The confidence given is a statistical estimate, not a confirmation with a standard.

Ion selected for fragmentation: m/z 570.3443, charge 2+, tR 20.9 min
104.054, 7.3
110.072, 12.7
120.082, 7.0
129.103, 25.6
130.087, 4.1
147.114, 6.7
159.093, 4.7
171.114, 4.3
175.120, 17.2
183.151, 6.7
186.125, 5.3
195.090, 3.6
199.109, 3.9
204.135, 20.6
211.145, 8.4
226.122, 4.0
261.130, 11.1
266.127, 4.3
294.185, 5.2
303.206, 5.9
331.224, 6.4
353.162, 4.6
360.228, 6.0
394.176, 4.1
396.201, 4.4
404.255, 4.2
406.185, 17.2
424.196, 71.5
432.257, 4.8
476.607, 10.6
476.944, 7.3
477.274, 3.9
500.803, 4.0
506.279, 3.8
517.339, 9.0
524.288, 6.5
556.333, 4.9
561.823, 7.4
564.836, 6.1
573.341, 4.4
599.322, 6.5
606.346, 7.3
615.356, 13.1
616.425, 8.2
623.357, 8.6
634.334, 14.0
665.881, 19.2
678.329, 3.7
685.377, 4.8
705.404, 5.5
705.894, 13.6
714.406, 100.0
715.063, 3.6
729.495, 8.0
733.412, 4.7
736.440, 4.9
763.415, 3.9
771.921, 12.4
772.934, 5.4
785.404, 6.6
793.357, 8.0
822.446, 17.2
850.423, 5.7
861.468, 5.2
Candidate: [Gln->pyro-Glu]-QGNKLVLTVGK [90%]
Modifications: cyclisation to pyroglutamate on the N-terminus
Chemical formula: C51H90N14O15
Error: +2.7 ppm
Matched intensity: 18%
Bonds covered: 7 of 10
Protein: Large ribosomal subunit protein uL6 (rplF, A0A8S0XAN4)
Location: 99-109
Observed mass: 1138.674 Da
Residues whose order the peaks leave open: Q1-K4
Matched peaks: y1-18 = 129.103, y1-17 = 130.087, y1 = 147.114, y2-18 = 186.125, y2 = 204.135, y3 = 303.206, b4-17 = 394.176, y4 = 404.255, b5-18 = 506.279, y5 = 517.339, b5 = 524.288, b6 = 623.357, y7 = 729.495, b7 = 736.440
Apparently also in the isolation window: HGASAPLTDPTTQAVKEIERR/4 at m/z 570.06, with y1 = 175.120, b2 = 195.090, b3 = 266.127, y2 = 331.224, b4 = 353.162, b5 = 424.196, b7 = 634.334

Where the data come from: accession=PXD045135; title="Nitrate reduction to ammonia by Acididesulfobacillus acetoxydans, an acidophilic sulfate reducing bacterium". The sample derives from Acididesulfobacillus acetoxydans. The sample: strain: DSM 29876; material: cells; medium: anoxic basal medium with glycerol and yeast extract; time: mid-exponential phase; treatment: sulfate as electron acceptor (20 mM sulfate). Proteins were proteolysed with trypsin. Tandem mass spectra were obtained on Orbitrap Exploris 480 by means of HCD fragmentation.